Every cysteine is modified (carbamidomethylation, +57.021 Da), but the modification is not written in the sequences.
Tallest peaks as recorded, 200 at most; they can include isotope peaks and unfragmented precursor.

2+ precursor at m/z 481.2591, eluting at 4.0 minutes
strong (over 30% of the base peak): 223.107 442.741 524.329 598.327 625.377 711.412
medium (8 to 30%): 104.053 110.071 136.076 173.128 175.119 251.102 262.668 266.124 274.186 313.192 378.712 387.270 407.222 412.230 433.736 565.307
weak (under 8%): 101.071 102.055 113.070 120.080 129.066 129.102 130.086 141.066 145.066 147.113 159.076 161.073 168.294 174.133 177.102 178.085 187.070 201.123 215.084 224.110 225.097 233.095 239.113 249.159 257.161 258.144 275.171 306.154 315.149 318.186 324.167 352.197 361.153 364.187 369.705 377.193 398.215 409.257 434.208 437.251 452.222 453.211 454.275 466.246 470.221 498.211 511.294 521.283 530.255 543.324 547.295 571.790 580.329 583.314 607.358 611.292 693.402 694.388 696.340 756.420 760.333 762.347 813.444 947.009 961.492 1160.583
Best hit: SYLSVHQK
Match confidence: 99%
Other possibilities: none found
Molecular formula: C43H68N12O13
Bond coverage: 6 of 7
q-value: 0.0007
Annotated peaks: 101.071 = immonium Q; 110.071 = immonium H; 129.102 = y_1-H2O; 130.086 = y_1-NH3; 136.076 = immonium Y; 147.113 = y_1; 223.107 = a_2; 224.110 = a_2 iso1; 233.095 = b_2-H2O; 251.102 = b_2; 257.161 = y_2-H2O; 258.144 = y_2-NH3; 275.171 = y_2; 306.154 = SVH-H2O internal; 324.167 = SVH internal; 364.187 = b_3; 412.230 = y_3; 437.251 = LSVH internal; 452.222 = SVHQ internal; 511.294 = y_4; 598.327 = y_5; 693.402 = y_6-H2O; 694.388 = y_6-NH3; 711.412 = y_6

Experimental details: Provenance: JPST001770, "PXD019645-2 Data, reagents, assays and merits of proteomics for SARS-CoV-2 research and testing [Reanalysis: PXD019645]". Digestion of the proteins employed trypsin. Run on Orbitrap Fusion Lumos.